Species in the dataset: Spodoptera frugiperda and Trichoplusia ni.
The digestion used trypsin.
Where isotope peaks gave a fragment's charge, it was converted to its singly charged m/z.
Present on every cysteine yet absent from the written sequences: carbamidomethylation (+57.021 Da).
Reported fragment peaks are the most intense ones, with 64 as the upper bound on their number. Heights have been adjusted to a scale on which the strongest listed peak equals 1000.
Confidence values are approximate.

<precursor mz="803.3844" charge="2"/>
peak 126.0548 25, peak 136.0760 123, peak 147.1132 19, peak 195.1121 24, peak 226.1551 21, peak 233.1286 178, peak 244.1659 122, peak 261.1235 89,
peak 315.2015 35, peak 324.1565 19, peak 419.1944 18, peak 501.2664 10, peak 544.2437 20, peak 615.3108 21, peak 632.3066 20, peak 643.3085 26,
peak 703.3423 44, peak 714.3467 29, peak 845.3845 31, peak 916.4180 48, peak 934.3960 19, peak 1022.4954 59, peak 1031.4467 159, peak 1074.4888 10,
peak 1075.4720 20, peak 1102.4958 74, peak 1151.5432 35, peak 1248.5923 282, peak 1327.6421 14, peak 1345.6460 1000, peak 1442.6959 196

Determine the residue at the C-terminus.
Lysine (K).

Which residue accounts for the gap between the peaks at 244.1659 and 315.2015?
The spacing comes out at 71.0356. That corresponds to alanine (A), residue mass 71.0371.

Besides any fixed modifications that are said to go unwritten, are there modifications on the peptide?
No, none to report.

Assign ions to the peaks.
* 136.0760 = Imm-Y
* 147.1132 = y1
* 195.1121 = int PP
* 226.1551 = y2-H2O
* 233.1286 = a2
* 244.1659 = y2
* 261.1235 = b2
* 315.2015 = y3
* 324.1565 = int PPE
* 501.2664 = y5
* 544.2437 = int PPEGY
* 632.3066 = y6
* 643.3085 = int PPEGYV
* 703.3423 = y7
* 1022.4954 = y10
* 1151.5432 = y11
* 1248.5923 = y12
* 1327.6421 = y13-H2O
* 1345.6460 = y13
* 1442.6959 = y14

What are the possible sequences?
YPPPEGYVAMADAPK
P(correct): 99%

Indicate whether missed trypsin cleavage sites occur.
No.

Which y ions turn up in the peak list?
y1, y2, y3, y5, y6, y7, y10, y11, y12, y13 and y14.

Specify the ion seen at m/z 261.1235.
The ion b2 accounts for m/z 261.1235: the first 2 residues (YP), charge 1+.